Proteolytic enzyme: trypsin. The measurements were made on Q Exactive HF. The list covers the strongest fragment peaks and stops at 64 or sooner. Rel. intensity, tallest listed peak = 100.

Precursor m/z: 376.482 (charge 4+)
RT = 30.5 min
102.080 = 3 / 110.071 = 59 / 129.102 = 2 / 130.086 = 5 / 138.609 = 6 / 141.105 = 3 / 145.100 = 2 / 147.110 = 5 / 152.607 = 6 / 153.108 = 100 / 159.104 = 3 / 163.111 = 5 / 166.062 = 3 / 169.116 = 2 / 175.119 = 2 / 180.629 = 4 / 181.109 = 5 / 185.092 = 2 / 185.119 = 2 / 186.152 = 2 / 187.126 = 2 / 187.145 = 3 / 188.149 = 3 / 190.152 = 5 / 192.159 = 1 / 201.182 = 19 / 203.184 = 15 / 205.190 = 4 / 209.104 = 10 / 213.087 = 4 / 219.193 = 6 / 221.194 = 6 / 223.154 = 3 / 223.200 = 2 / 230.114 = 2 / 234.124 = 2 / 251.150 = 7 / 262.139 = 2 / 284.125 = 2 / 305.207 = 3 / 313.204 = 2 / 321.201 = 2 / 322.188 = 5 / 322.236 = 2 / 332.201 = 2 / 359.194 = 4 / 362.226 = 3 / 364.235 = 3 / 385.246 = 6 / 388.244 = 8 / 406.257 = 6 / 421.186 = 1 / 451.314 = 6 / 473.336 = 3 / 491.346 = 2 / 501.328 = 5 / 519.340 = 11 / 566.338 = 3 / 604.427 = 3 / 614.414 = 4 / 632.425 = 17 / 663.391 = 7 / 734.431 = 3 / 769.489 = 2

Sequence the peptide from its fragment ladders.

The precursor is at m/z 376.482, its charge is 4+, and its neutral mass is 1501.899 Da.

y series, C-terminal end first, starting from the mass of water plus a proton (19.018):
y1 451.314: +432.296 = K(+304.21)
y2 566.338: +115.024 = D
y3 663.391: +97.053 = P
y4 734.431: +71.040 = A
The last y ion falls 768.48 short of MH+, which corresponds to a gap, not read here

b series read N-terminus first; origin at a proton (1.007):
b1 406.257: +405.250 = T with the terminal +304.21
b2 519.340: +113.083 = L/I
b3 632.425: +113.085 = L/I
b4 769.489: +137.064 = H

Peptide match (itraq8)-TLLHAPDK(itraq8); calc. mass 1501.908 Da. Caveat: nothing in these steps tells L from I.

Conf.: confident, 99%
Assigned peaks:
110.07 Imm-H
284.13 internal-APD
322.19 internal-LHA
332.20 y3^2
364.24 internal-LLH
385.25 b4^2
406.26 b1
451.31 y1
491.35 a2
501.33 b2-H2O
519.34 b2
566.34 y2
604.43 a3
614.41 b3-H2O
632.43 b3
663.39 y3
734.43 y4
769.49 b4